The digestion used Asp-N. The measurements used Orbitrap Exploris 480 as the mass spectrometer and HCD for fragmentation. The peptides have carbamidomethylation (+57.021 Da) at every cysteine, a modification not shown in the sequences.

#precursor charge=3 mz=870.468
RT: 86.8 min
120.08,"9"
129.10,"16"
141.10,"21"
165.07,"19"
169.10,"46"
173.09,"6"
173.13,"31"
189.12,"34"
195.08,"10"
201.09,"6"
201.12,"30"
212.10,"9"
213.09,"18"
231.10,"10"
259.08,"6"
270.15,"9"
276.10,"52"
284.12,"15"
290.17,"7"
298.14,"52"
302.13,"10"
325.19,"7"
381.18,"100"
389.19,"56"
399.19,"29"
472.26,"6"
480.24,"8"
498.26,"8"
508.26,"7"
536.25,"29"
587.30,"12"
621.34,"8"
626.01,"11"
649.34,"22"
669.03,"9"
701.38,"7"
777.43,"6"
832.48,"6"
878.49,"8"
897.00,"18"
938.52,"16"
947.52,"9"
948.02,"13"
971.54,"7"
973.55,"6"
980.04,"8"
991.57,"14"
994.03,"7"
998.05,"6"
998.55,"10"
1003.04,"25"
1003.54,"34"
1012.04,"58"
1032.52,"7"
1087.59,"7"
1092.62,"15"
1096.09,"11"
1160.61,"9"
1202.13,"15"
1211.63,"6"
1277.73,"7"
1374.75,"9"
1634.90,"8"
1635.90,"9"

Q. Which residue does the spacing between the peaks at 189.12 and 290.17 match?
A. Gap: 101.05 | Match: threonine (T) | Residue mass: 101.05

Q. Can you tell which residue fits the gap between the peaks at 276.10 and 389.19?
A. Peak-to-peak difference 113.09; matches leucine or isoleucine (L/I), residue mass 113.08.

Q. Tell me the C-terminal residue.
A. Alanine [A].

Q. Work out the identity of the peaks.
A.
mz,ion
189.12,y2
290.17,y3
587.30,y6
276.10,b2
389.19,b3
536.25,b4
649.34,b5
777.43,b6
878.49,b7
991.57,b8
1092.62,b9
1277.73,b11
832.48,b15++
897.00,b16++
947.52,b17++
1012.04,b18++
1096.09,b20++
1160.61,b21++
212.10,b2-CH4SO
259.08,b2-NH3
325.19,b3-CH4SO
472.26,b4-CH4SO
973.55,b8-H2O
938.52,b17-H2O++
1003.04,b18-H2O++
1003.54,b18-NH3++
1202.13,b22-H2O++
508.26,a4
621.34,a5
141.10,internal-PA-CO
169.10,internal-PA
173.09,internal-TA
173.13,internal-TV-CO
201.09,internal-AE
201.12,internal-TV
213.09,internal-ET-H2O
231.10,internal-ET
284.12,internal-TAE-H2O
298.14,internal-EPA
302.13,internal-TAE
399.19,internal-TEPA
498.26,internal-PAETV
120.08,imm F
948.02,b17++ 13C

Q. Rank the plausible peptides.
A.
  M(ox)QIFIKTLTGKTITAETEPAETVA [90%]

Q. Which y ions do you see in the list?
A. y2, y3 and y6.

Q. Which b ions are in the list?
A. b2, b3, b4, b5, b6, b7, b8, b9, b11, b15, b16, b17, b18, b20 and b21.

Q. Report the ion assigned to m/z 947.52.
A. Identity of m/z 947.52: b17++ - the first 17 residues (MQIFIKTLTGKTITAET), charge 2+.